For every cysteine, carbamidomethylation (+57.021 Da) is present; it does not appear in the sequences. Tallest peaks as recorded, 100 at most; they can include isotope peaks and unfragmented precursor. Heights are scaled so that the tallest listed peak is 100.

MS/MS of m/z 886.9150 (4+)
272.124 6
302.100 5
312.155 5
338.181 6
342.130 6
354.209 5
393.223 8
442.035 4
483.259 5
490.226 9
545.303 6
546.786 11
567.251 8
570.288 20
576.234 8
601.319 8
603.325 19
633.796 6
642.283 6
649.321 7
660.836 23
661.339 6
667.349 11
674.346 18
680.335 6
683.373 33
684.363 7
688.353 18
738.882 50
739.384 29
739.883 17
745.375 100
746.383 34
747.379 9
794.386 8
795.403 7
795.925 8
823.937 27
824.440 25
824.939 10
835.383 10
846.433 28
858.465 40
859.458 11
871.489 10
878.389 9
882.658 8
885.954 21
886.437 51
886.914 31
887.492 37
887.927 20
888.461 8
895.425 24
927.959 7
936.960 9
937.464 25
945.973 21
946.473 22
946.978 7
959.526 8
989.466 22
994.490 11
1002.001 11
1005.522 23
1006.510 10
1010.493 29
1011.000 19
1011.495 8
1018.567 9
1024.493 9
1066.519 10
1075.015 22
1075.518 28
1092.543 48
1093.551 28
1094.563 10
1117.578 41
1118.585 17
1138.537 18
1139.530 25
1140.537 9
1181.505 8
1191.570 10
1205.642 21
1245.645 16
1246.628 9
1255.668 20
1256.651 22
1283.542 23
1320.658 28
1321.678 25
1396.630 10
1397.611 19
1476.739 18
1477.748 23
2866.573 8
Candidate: ISEKPGAPEDNQ(deam)EEEDEGLGVDLSFIGSHAFAR - leaning / ISEKPGAPEDNQEEEDEGLGVDLSFIGSHAFAR as its M+1 isotope - doubtful / ISEKPGAPEDN(deam)QEEEDEGLGVDLSFIGSHAFAR - doubtful
Protein match: Ganglioside-induced differentiation-associated protein 2 (GDAP2, Q9NXN4)
Observed mass: 3543.631 Da
Peaks accounted for (best match): 272.124 int GVD, 302.100 int DEG, 312.155 b3-H2O+, 342.130 int PED, 393.223 y3+, 546.786 y10++, 601.319 y5+, 603.325 y11++, 660.836 y12++, 661.339 y12++ M+1, 683.373 b7+, 688.353 y6+, 738.882 y14++, 739.384 y14++ M+1, 739.883 y14++ M+2, 745.375 y7+, 746.383 y7+ M+1, 823.937 y16++, 824.440 y16++ M+1, 824.939 y16++ M+2, 858.465 y8+, 882.658 precursor-NH3++++, 886.914 precursor++++, 936.960 y18-H2O++, 937.464 y18-NH3++, 945.973 y18++, 946.473 y18++ M+1, 946.978 y18++ M+2, 1005.522 y9+, 1010.493 y19++, 1011.000 y19++ M+1, 1011.495 y19++ M+2, 1024.493 b10+, 1075.015 y20++, 1075.518 y20++ M+1, 1092.543 y10+, 1093.551 y10+ M+1, 1094.563 y10+ M+2, 1138.537 b11+, 1139.530 y21++, 1205.642 y11+, 1320.658 y12+, 1396.630 b13+, 1476.739 y14+, 1477.748 y14+ M+1

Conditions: Sample organism: Homo sapiens. Recorded for this sample: run type: fraction series; strain: Hep3B; material: cells; health: hepatocellular carcinoma; method: Q Exactive, data-dependent LC-MS/MS; fraction: fraction 7. Which fragmentation method? HCD.